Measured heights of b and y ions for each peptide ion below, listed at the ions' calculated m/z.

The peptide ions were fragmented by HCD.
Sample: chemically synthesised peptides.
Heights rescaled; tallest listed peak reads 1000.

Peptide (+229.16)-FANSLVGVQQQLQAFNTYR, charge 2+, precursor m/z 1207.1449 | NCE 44
    175.119; 450 (y1)
    338.182; 170 (y2)
    377.239; 1000 (b1)
    439.230; 90 (y3)
    448.276; 550 (b2)
    553.273; 100 (y4)
    562.319; 780 (b3)
    649.351; 930 (b4)
    700.341; 70 (y5)
    762.435; 550 (b5)
    771.378; 90 (y6)
    861.503; 280 (b6)
    899.437; 70 (y7)
    918.525; 320 (b7)
    1012.521; 60 (y8)
    1017.593; 110 (b8)
    1140.580; 30 (y9)
    1145.652; 30 (b9)
    1396.697; 30 (y11)
    1552.787; 40 (y13)

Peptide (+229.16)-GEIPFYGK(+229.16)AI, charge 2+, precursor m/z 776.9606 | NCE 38
    287.192; 90 (b1)
    416.234; 1000 (b2)
    512.805; 20 (y7++)
    529.318; 520 (b3)
    560.397; 70 (y3)
    617.418; 190 (y4)
    626.371; 50 (b4)
    675.895; 150 (b8++)
    711.413; 70 (b9++)
    773.440; 90 (b5)
    780.482; 130 (y5)
    927.550; 50 (y6)
    936.503; 60 (b6)
    993.524; 30 (b7)
    1024.603; 510 (y7)
    1137.687; 50 (y8)
    1266.729; 20 (y9)

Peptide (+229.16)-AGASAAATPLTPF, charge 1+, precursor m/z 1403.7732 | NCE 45
    166.086; 10 (y1)
    263.139; 190 (y2)
    301.207; 560 (b1)
    358.229; 500 (b2)
    364.187; 10 (y3)
    429.266; 630 (b3)
    516.298; 1000 (b4)
    587.335; 870 (b5)
    658.372; 540 (b6)
    729.409; 150 (b7)
    830.457; 20 (b8)

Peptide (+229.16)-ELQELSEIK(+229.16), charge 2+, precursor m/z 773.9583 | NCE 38
    359.213; 1000 (b1)
    376.276; 780 (y1)
    472.297; 390 (b2)
    489.360; 350 (y2)
    600.355; 290 (b3)
    618.402; 120 (y3)
    705.434; 280 (y4)
    729.398; 410 (b4)
    818.518; 150 (y5)
    842.482; 160 (b5)
    929.514; 110 (b6)
    947.561; 90 (y6)
    1058.557; 180 (b7)
    1075.620; 70 (y7)
    1171.641; 60 (b8)
    1188.704; 60 (y8)

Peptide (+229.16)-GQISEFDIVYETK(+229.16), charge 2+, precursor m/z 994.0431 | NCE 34
    287.192; 348 (b1)
    376.276; 783 (y1)
    415.250; 1000 (b2)
    477.323; 957 (y2)
    528.334; 565 (b3)
    606.366; 435 (y3)
    615.366; 304 (b4)
    744.409; 391 (b5)
    769.429; 609 (y4)
    868.498; 304 (y5)
    891.477; 174 (b6)
    981.582; 391 (y6)
    1006.504; 957 (b7)
    1096.609; 130 (y7)
    1119.588; 304 (b8)
    1218.657; 304 (b9)
    1243.677; 130 (y8)
    1372.720; 43 (y9)
    1381.720; 87 (b10)
    1459.752; 87 (y10)
    1510.763; 43 (b11)

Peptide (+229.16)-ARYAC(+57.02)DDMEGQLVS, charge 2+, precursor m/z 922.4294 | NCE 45
    205.118; 20 (y2)
    301.207; 120 (b1)
    457.308; 70 (b2)
    541.250; 1000 (b7++)
    606.771; 90 (b8++)
    620.372; 10 (b3)
    671.292; 120 (b9++)
    691.409; 40 (b4)
    699.803; 70 (b10++)
    763.832; 40 (b11++)
    851.440; 20 (b5)
    966.466; 120 (b6)
    1081.493; 260 (b7)
    1212.534; 30 (b8)
    1341.577; 30 (b9)
    1398.598; 30 (b10)

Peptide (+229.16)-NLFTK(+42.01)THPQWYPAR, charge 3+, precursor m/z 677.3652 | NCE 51
    175.119; 490 (y1)
    246.156; 30 (y2)
    343.209; 260 (y3)
    344.213; 1000 (b1)
    457.297; 680 (b2)
    506.272; 90 (y4)
    604.366; 370 (b3)
    692.352; 80 (y5)
    705.413; 180 (b4)
    820.410; 40 (y6)
    875.519; 40 (b5)
    917.463; 80 (y7)
    976.567; 20 (b6)

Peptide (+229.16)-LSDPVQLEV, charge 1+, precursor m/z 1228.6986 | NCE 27
    343.254; 90 (b1)
    430.286; 60 (b2)
    488.271; 10 (y4)
    545.313; 1000 (b3)
    642.366; 30 (b4)
    684.393; 90 (y6)
    741.434; 220 (b5)
    799.420; 10 (y7)
    869.493; 300 (b6)
    982.577; 260 (b7)
    1111.620; 270 (b8)

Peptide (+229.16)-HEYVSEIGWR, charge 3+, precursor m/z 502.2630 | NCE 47
    175.119; 390 (y1)
    184.118; 170 (b1++)
    248.639; 220 (b2++)
    330.171; 100 (b3++)
    330.677; 20 (y5++)
    361.198; 50 (y2)
    367.229; 1000 (b1)
    418.220; 200 (y3)
    496.272; 740 (b2)
    531.304; 170 (y4)
    659.335; 110 (b3)
    660.346; 70 (y5)
    747.378; 110 (y6)
    758.403; 10 (b4)
    846.447; 20 (y7)